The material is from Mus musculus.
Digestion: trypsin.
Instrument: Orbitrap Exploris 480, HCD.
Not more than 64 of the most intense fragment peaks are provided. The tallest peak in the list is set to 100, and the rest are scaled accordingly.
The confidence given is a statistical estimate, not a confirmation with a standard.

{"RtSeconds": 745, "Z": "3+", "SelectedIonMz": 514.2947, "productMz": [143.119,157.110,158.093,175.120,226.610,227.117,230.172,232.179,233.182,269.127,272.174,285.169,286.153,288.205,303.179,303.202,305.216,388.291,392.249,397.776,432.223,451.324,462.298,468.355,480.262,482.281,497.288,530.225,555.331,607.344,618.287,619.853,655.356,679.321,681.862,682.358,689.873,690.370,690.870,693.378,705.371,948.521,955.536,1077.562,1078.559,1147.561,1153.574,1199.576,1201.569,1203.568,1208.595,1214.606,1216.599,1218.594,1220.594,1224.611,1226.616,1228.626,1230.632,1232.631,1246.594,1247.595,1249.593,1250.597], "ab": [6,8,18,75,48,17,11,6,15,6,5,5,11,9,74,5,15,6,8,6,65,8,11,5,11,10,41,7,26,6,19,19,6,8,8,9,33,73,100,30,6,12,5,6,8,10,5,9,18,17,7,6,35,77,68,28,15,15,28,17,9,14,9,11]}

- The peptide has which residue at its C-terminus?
  R, that is, arginine.

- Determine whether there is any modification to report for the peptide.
  Yes. To report: a TMTpro tag on the N-terminus and a TMTpro tag on K2.

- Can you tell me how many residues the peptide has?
  A total of 8 residues.

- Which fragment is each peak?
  {"175.120": "y1 +R", "303.179": "y2 +Q", "432.223": "y3 +E", "618.287": "y5 +AD", "397.776": "b2(2+) +[+304.2071]-GK[+304.2071]", "462.298": "b3(2+) +E", "555.331": "b5(2+) +AD", "619.853": "b6(2+) +E", "157.110": "y1-H2O", "158.093": "y1-NH3", "285.169": "y2-H2O", "286.153": "y2-NH3", "530.225": "y4-NH3", "305.216": "cleaved tag"}

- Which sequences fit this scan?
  {"[+304.2071]-GK[+304.2071]EADEQR": "99%"}

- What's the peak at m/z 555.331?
  The peak at m/z 555.331 is assigned to b5(2+), which represents the first 5 residues (GKEAD), charge 2+.

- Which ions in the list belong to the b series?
  b2, b3, b5 and b6.

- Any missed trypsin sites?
  No cut occurred after K2, so the count is 1.